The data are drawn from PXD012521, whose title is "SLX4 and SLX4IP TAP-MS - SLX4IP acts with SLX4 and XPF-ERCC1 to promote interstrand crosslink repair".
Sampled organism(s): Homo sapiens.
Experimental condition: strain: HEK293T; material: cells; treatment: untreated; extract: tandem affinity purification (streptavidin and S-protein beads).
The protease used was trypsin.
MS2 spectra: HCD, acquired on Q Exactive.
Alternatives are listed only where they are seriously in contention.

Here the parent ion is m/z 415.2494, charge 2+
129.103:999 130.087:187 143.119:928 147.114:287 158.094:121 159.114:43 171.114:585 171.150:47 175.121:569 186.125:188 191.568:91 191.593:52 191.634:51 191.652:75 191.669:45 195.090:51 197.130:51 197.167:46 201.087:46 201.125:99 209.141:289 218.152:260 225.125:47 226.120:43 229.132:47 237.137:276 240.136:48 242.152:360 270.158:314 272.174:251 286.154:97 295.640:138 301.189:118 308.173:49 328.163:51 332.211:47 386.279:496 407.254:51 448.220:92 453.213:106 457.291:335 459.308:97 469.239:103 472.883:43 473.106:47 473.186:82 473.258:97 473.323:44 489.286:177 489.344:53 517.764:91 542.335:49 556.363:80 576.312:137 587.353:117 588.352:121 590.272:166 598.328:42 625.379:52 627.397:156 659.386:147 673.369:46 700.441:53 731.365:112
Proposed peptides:
1. AVAVDRAK: 0.95
Chemical formula: C35H64N12O11 | Cleavages seen: 5 of 7 | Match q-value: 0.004 | Protein: Guanylate-binding protein 6 (GBP6, Q6ZN66) | Position in protein: 487-494 | Precursor neutral mass: 828.484 Da | Order not fixed by the main ion series: A1-V2, D5-R6
Fragment annotation: y1 147.114; y2 218.152; y4 489.286; y5 588.352; y6 659.386; b2 171.114; b3 242.152; y1-H2O 129.103; y1-NH3 130.087; y2-NH3 201.125; a2 143.119